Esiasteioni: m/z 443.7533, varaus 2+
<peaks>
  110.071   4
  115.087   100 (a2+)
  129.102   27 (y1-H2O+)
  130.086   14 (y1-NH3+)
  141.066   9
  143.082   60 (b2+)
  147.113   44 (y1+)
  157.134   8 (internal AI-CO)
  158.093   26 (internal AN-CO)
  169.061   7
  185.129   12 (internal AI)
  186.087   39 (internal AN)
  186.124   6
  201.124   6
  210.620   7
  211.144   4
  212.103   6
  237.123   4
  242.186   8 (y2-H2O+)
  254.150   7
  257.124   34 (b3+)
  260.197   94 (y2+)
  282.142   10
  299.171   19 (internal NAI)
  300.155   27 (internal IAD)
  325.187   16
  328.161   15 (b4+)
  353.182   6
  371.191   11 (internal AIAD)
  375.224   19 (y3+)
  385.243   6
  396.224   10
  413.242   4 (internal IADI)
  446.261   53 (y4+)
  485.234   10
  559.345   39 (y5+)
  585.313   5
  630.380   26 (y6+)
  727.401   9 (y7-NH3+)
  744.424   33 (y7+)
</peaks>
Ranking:
#1 AANAIADIK (prob. 99%)
Cleavages seen: 7 of 8
Protein match: 4-hydroxy-3-methylbut-2-en-1-yl diphosphate synthase (flavodoxin) (ispG, P54482)
Position in protein: 68-76
Taxon: Bacillus subtilis
Residues whose order the peaks leave open: none

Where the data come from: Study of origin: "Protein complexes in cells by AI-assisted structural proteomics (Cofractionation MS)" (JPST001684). The sample analysed here came from Bacillus subtilis subsp. subtilis str. 168. Recorded for this sample: strain: 168. Proteolysis: trypsin. Instrument of acquisition: Q Exactive.